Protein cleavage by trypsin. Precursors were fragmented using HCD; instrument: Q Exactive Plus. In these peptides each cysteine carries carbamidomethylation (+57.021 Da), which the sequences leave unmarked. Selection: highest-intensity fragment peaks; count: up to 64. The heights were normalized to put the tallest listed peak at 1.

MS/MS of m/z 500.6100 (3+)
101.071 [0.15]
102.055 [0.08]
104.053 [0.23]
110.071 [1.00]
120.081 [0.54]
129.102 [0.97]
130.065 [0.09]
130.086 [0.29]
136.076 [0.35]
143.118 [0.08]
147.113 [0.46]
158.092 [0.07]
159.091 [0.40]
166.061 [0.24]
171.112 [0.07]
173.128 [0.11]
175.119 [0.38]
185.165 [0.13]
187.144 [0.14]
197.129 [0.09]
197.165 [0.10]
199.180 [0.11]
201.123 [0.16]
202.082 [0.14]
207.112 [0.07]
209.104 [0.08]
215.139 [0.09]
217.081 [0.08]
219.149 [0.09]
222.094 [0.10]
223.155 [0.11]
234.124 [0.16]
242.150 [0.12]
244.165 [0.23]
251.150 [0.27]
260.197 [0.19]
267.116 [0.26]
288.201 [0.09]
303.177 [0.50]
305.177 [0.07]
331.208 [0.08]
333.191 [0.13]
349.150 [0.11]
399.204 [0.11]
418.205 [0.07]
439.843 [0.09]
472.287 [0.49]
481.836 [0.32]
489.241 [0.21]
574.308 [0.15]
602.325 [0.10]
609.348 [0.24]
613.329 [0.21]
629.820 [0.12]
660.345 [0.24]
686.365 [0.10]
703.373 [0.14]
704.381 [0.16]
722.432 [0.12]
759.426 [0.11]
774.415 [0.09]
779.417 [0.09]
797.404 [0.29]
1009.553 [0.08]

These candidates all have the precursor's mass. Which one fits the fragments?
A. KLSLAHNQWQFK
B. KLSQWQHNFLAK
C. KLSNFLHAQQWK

C. Number of matched b and y ions: 3 for A, 3 for B and 7 for C.

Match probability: 95%
Assignments: {"110.071": "Imm-H", "129.102": "y1-H2O", "120.081": "Imm-F", "147.113": "y1", "159.091": "Imm-W", "130.086": "y1-NH3", "797.404": "y6", "660.345": "y5", "101.071": "Imm-Q", "333.191": "y2", "629.820": "y10 2+", "399.204": "y6 2+", "349.150": "int. SNF", "686.365": "y11 2+"}
Apparently also in the isolation window: KQLQDIATLADQR/3 at m/z 500.61, with y1 175.119, y2 303.177, y3 418.205, y4 489.241, y5 602.325, b5 613.329, y6 703.373, y7 774.415